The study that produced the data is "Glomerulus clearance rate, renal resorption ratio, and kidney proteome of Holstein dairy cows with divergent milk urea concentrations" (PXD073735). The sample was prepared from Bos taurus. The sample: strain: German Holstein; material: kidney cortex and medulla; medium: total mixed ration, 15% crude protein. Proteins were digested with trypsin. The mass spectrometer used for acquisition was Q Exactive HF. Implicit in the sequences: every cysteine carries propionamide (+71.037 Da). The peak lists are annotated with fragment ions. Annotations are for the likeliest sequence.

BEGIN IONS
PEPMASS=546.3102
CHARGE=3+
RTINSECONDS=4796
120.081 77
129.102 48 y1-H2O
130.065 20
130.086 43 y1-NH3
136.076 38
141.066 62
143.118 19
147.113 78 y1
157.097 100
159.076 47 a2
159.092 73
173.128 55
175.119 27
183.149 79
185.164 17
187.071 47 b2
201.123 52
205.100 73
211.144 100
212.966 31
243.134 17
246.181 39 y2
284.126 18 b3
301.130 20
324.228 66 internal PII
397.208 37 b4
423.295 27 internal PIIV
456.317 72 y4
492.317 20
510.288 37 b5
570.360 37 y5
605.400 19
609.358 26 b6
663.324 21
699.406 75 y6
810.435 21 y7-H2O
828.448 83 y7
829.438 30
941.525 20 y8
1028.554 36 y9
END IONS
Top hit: ADPIIVSLEENPLVK [99%]
Modified residues: none | Monoisotopic mass: 1635.9083 Da | Backbone bonds with an ion: 12 of 14 | Protein: Sodium/myo-inositol cotransporter 2 (SLC5A11, Q3ZC26) | Residues: 638-652 | Order not shown by the fragments: A1-D2, P12-L13